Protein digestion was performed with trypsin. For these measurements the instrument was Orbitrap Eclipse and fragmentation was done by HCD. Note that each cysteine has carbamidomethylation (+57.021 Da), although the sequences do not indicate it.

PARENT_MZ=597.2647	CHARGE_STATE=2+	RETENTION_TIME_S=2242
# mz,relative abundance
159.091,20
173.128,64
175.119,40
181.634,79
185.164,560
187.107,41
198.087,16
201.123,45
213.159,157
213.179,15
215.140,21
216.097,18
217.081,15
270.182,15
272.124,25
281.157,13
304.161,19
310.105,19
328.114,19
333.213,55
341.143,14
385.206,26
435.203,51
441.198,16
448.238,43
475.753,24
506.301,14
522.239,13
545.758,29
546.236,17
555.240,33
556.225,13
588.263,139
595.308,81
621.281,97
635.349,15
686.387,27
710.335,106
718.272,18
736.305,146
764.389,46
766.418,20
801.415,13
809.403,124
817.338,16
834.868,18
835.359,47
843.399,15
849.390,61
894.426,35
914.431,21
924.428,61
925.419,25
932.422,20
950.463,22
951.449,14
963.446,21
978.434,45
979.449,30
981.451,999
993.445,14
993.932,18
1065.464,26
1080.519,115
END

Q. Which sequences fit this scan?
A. QSELDWMER [confident, 99%]

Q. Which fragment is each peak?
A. 159.091 -> Imm-W; 175.119 -> y1; 198.087 -> b2-H2O; 216.097 -> b2; 304.161 -> y2; 328.114 -> b3-NH3; 435.203 -> y3; 441.198 -> b4-NH3; 555.240 -> b5-H2O; 556.225 -> b5-NH3; 588.263 -> prec-H2O^2+; 621.281 -> y4; 736.305 -> y5; 849.390 -> y6; 978.434 -> y7; 1065.464 -> y8

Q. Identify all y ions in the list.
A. y1, y2, y3, y4, y5, y6, y7 and y8.

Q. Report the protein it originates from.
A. Pleiotropic ABC efflux transporter of multiple drugs (PDR5, P33302), residues 1155 to 1163.